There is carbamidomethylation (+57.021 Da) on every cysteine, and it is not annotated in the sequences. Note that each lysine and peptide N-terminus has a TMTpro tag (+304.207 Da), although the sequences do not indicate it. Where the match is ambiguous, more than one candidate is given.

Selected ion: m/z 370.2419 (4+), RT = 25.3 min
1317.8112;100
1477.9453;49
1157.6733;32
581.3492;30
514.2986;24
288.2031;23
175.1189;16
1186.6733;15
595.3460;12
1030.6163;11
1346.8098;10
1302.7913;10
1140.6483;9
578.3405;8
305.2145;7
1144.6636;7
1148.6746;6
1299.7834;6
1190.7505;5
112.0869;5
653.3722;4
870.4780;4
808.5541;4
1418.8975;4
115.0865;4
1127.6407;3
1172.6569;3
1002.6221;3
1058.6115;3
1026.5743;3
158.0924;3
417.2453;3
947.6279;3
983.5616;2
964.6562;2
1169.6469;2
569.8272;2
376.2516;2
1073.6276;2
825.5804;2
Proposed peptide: AKRPELR [0.99]
Theoretical neutral mass: 1476.9386 Da
Precursor mass error: -0.1 ppm
Intensity explained: 34%
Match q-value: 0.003
Residues the ladder does not order: none
Identified fragments: 1477.9453 = p, 514.2986 = y4, 288.2031 = y2, 175.1189 = y1, 305.2145 = intact tag, 1190.7505 = b5, 112.0869 = R-NH3 immonium, 653.3722 = y5-NH3, 808.5541 = b2, 158.0924 = y1-NH3, 417.2453 = y3, 947.6279 = b3-NH3, 964.6562 = b3, 376.2516 = b1

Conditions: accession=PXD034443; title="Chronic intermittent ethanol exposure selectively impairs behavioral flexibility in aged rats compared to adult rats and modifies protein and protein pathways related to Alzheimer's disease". Derived from Rattus norvegicus. The peptides come from proteins digested with trypsin. The peptides were measured on Q Exactive HF.